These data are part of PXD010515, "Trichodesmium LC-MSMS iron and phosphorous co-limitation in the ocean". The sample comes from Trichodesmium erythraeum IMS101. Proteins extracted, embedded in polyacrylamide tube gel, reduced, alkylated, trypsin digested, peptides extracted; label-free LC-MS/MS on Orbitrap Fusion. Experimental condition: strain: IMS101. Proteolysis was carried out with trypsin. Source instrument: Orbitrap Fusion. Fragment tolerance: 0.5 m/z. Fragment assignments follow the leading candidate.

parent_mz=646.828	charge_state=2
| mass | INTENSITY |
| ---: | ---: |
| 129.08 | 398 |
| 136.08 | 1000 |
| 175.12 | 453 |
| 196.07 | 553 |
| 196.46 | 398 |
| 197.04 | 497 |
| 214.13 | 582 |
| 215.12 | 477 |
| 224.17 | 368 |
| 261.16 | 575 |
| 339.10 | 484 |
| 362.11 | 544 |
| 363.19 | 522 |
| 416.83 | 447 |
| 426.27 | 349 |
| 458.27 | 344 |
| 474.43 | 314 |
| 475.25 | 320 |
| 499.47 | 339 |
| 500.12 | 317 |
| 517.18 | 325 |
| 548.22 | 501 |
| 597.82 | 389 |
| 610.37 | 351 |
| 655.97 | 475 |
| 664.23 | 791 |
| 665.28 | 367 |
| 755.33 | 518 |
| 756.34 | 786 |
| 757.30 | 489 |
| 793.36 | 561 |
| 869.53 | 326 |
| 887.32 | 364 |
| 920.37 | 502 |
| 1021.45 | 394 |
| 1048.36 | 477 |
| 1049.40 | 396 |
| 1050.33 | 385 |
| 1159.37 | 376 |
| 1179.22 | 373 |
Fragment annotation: 261.16 y2 +NK, 362.11 y3 +T, 548.22 y5 +GE, 920.37 y8 +FQP, 1021.45 y9 +T, 129.08 y1-H2O
Proposed peptide: GTLTFQPGETNK
Certainty: 0.90
Modifications: none
Chemical formula: C56H89N15O20
Monoisotopic mass: 1291.6408 Da
Explained intensity: 16%
Backbone bonds with an ion: 5 of 11
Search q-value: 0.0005
Neutral mass: 1291.641 Da
Order not shown by the fragments: G1-L3, F5-P7, G8-E9, N11-K12